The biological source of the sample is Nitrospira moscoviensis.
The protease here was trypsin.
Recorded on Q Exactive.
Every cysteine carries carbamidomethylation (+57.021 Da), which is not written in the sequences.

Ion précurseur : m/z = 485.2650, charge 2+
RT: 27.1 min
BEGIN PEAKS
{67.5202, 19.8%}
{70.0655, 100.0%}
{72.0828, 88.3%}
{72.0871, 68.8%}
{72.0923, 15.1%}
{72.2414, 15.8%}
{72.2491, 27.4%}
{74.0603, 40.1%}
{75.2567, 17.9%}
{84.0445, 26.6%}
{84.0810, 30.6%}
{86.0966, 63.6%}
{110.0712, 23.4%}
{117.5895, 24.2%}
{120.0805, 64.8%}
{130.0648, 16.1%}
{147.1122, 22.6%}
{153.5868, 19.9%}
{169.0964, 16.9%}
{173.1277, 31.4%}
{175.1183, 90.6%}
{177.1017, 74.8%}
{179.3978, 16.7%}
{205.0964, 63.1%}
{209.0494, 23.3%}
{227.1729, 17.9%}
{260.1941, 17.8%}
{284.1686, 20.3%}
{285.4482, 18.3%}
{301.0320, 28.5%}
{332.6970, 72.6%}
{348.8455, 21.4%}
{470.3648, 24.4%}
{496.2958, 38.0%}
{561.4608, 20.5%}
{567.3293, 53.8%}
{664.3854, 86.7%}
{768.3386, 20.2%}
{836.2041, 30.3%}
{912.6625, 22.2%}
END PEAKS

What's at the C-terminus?
The residue is arginine (R).

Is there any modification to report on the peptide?
The answer is no.

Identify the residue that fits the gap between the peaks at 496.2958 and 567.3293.
For a gap of 71.0335, the match is alanine (A), with residue mass 71.0371.

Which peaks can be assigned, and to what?
y1 +R = 175.1183, y4 +ALH = 496.2958, y5 +A = 567.3293, y5^2 = 284.1686, y6 +P = 664.3854, y6^2 = 332.6970, b2 +GF = 205.0964, a2 = 177.1017, internal-PA = 169.0964, imm. P = 70.0655, imm. T = 74.0603, imm. L/I = 86.0966, imm. H = 110.0712, imm. F = 120.0805

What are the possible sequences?
1. GFTPAALHR: very strong

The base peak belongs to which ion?
Identity of m/z 70.0655: imm. P - the immonium ion of proline.